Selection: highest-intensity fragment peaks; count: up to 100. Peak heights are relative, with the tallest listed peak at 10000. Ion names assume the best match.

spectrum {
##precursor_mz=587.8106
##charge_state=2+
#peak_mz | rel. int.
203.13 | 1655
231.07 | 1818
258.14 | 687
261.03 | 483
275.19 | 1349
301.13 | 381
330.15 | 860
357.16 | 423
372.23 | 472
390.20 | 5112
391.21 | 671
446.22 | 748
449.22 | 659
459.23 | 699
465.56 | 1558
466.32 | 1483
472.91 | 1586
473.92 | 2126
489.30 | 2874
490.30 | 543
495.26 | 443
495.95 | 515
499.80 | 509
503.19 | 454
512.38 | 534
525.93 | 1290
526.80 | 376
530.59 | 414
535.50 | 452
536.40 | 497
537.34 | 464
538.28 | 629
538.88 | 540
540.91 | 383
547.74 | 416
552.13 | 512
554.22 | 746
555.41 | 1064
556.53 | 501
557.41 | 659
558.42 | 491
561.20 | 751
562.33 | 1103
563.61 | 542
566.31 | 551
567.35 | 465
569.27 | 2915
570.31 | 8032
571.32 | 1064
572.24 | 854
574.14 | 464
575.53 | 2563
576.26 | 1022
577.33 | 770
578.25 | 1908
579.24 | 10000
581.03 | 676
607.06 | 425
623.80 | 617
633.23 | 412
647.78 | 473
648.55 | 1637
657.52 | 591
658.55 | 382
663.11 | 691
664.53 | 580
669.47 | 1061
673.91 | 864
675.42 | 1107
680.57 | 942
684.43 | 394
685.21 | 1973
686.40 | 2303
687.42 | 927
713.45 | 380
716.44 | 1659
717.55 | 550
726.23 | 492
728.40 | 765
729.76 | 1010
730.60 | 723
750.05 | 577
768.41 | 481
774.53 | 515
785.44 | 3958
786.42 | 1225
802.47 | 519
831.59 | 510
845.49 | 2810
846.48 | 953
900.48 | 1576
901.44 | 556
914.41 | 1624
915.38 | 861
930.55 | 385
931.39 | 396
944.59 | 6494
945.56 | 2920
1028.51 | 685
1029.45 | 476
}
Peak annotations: 275.19 (y2) | 390.20 (y3) | 489.30 (y4) | 716.44 (y6) | 845.49 (y7) | 944.59 (y8) | 472.91 (y8++) | 231.07 (b2) | 330.15 (b3) | 459.23 (b4) | 686.40 (b6) | 785.44 (b7) | 900.48 (b8) | 1028.51 (b9) | 258.14 (y2-NH3) | 372.23 (y3-H2O) | 569.27 (b5-H2O) | 768.41 (b7-NH3) | 203.13 (a2) | 570.31 (b5-NH3 or y5-H2O) | 579.24 (parent-H2O++) | 391.21 (y3 M+1) | 490.30 (y4 M+1) | 687.42 (b6 M+1) | 717.55 (y6 M+1) | 786.42 (b7 M+1) | 846.48 (y7 M+1) | 901.44 (b8 M+1) | 945.56 (y8 M+1) | 1029.45 (b9 M+1)
Top hit: VMVEQVVDQK [firm, 99%]
Monoisotopic mass: 1173.6064 Da
Mass error: +0.2 ppm
Bonds covered: 7 of 9
Protein's organism: Chlamydomonas reinhardtii
Stretches of unproven order: V1-M2, Q5-V6

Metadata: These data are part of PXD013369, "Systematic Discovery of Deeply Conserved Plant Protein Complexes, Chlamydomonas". Source species: Chlamydomonas reinhardtii. Recorded for this sample: run type: fraction series; strain: UTEX 2337 (cell wall-less); material: whole cells; extract: nuclear extract (CelLytic PN kit); method: size exclusion fractionation (BioSep-SEC-s4000), Orbitrap Fusion; fraction: 27. The protease used was trypsin. Fragment masses are of low resolution, good to about 0.5 m/z.